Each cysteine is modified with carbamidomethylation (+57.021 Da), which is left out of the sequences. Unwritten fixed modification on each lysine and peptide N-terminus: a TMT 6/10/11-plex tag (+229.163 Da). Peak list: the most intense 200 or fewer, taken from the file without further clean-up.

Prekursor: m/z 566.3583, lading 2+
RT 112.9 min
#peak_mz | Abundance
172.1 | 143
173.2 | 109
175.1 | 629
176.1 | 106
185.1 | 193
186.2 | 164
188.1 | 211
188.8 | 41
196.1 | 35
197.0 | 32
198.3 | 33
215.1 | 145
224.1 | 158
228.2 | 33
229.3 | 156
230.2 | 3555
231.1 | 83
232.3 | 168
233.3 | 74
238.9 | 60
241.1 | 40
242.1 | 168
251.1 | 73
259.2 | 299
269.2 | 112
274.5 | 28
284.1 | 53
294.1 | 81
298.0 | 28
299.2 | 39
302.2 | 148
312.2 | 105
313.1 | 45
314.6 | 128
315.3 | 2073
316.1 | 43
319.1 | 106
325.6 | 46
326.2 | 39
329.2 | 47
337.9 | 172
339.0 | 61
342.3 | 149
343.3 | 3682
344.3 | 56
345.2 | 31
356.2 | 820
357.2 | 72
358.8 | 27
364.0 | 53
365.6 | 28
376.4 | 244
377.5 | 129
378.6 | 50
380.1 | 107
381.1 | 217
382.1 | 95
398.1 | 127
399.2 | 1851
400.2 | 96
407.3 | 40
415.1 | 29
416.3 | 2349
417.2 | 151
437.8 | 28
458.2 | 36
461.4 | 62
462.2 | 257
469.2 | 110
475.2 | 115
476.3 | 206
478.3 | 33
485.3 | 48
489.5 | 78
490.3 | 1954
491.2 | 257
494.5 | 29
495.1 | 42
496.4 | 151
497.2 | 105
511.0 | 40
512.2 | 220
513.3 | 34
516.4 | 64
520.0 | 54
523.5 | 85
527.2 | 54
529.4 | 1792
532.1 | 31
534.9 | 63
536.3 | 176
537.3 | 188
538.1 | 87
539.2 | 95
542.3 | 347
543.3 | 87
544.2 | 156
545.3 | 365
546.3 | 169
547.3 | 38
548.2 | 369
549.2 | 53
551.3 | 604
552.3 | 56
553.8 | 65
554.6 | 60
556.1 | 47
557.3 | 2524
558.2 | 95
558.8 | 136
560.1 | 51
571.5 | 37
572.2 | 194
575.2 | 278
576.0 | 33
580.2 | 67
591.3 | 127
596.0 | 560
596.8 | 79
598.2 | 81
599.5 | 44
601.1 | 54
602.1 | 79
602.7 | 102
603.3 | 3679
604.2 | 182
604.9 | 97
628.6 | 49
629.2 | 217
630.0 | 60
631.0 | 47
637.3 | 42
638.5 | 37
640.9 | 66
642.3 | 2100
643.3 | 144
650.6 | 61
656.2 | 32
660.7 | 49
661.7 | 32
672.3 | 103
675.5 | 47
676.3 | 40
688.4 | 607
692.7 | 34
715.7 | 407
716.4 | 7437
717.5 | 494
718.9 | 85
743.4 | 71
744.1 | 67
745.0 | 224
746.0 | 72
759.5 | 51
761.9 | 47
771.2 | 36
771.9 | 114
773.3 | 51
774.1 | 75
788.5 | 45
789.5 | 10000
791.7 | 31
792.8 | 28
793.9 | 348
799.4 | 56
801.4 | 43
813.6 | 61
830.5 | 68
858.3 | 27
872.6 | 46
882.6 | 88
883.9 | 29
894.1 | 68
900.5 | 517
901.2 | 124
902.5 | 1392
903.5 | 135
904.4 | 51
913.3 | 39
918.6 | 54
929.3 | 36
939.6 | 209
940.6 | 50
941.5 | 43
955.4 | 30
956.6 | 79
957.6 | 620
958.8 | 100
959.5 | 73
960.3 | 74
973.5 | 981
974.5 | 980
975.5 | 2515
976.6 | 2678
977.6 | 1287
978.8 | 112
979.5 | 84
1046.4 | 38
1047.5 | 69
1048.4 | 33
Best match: IFLLPSGR [0.99]
Modifications: only the fixed ones
Monoisotopic mass: 1130.7015 Da
Matched intensity: 60%
Backbone bonds with an ion: 6 of 7
Fragment annotation: 789.5 [y7]; 716.4 [b4]; 343.3 [b1]; 603.3 [b3]; 557.3 [precursor-18(2+)]; 416.3 [y4]; 642.3 [y6]; 315.3 [a1]; 490.3 [b2]; 399.2 [y4-17]; 529.4 [y5]; 175.1 [y1]; 957.6 [b7]; 688.4 [a4]; 900.5 [b6]; 717.5 [b4+i]; 575.2 [a3]; 462.2 [a2]; 491.2 [b2+i]; 512.2 [y5-17]; 939.6 [b7-18]; 604.2 [b3+i]; 417.2 [y4+i]; 643.3 [y6+i]; 400.2 [y4-17+i]; 940.6 [b7-18+i]; 513.3 [y5-17+i]

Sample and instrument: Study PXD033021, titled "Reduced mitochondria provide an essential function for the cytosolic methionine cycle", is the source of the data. The specimen is from Paratrimastix pyriformis. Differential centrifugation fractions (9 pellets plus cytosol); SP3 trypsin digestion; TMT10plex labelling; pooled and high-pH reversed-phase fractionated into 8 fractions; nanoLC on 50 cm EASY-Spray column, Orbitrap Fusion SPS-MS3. The sample: material: cells; tmt channels: differential centrifugation subcellular fractions (LOPIT). The peptides come from proteins digested with trypsin. Spectra were acquired by CID fragmentation; the instrument was Orbitrap Fusion. Low-resolution MS/MS; allow 0.5 m/z on fragment masses.